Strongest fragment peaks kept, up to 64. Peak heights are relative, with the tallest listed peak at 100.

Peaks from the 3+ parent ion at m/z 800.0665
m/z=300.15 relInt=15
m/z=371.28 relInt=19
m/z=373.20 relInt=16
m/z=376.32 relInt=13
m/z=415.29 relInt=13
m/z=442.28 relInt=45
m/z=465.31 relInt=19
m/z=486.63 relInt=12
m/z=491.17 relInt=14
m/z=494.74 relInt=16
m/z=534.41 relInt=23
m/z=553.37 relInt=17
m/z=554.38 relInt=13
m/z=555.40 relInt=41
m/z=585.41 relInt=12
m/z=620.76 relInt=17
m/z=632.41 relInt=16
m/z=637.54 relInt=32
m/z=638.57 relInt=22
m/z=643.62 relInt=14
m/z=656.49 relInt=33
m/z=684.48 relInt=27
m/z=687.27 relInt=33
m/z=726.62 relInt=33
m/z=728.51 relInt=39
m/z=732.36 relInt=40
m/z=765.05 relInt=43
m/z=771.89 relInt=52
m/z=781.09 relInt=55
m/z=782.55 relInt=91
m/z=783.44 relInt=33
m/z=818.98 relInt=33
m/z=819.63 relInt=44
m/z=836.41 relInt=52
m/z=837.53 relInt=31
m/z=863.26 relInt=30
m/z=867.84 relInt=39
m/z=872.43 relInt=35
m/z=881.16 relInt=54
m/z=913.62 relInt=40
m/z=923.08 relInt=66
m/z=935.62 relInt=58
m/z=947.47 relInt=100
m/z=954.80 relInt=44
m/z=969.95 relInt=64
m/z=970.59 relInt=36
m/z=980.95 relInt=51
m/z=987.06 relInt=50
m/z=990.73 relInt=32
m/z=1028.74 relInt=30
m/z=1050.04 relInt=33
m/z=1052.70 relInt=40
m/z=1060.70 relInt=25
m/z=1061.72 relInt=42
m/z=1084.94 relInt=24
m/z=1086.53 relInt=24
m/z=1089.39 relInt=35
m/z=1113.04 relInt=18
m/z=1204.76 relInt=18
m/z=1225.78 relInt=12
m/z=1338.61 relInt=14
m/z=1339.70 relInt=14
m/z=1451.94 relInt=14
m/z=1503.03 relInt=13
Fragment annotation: 300.15 y2 | 371.28 y3 | 442.28 y4 | 491.17 b4 | 555.40 y5 | 656.49 y6 | 726.62 b13(2+) | 781.09 y14(2+) | 819.63 y7 | 863.26 b15-H2O(2+) | 881.16 y16(2+) | 913.62 b16-H2O(2+) | 947.47 y8 | 954.80 y17(2+) | 1050.04 b19(2+) | 1060.70 y9 | 1225.78 b11 | 1338.61 b12 | 1339.70 b12 iso1 | 1451.94 b13
Proposed sequence: EVDFFSIGTNDLIQYTLAADR[Label:13C(6)15N(4)]
Match probability: 99%
PTMs: a heavy SILAC label on R21; Explained intensity: 33%; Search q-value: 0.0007; Neutral mass: 2397.178 Da; Residues whose order the peaks leave open: E1-F4, S6-I7, G8-D11, D20-R21

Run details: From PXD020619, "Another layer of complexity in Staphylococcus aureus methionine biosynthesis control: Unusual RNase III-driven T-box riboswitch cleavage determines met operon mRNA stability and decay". Organism(s): Staphylococcus aureus subsp. aureus str. Newman. Recorded for this sample: strain: Newman; material: cells; medium: chemically defined medium without methionine; treatment: methionine addition after methionine deprivation; dose: 10 mM methionine. Digest: trypsin. Low-resolution MS/MS; allow 0.5 m/z on fragment masses.